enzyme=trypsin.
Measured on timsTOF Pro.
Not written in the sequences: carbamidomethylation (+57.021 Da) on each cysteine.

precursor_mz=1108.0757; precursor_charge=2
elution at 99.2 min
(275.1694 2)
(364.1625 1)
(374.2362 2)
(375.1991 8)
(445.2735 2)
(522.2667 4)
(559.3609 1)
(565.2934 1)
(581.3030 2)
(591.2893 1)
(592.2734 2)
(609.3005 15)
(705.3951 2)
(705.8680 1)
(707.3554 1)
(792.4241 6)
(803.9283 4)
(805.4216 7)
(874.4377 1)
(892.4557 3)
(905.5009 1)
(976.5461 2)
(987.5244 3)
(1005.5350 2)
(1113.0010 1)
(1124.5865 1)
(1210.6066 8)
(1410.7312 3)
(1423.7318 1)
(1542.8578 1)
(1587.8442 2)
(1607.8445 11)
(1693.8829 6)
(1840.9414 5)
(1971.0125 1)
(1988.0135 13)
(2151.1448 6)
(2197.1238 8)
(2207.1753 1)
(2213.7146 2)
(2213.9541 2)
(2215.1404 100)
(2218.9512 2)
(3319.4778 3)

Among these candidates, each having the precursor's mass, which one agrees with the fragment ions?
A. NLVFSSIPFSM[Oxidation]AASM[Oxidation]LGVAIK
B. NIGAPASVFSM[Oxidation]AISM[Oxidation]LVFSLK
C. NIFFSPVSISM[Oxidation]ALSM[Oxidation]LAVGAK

C, namely NIFFSPVSISM[Oxidation]ALSM[Oxidation]LAVGAK.

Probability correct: 99%
Peak identities:
275.1694,y3
374.2362,y4
375.1991,b3
445.2735,y5
522.2667,b4
581.3030,a5
591.2893,b5-H2O
592.2734,b5-NH3
609.3005,b5
705.3951,y7
705.8680,y14^2
792.4241,y8
803.9283,y16^2
805.4216,b7
874.4377,b8-H2O
892.4557,b8
905.5009,y9
976.5461,y10
987.5244,b9-H2O
1005.5350,b9
1210.6066,y12
1410.7312,y14
1423.7318,b13
1542.8578,y16-CH4SO
1693.8829,y17
1840.9414,y18
1971.0125,y19-NH3
1988.0135,y19
2215.1404,prec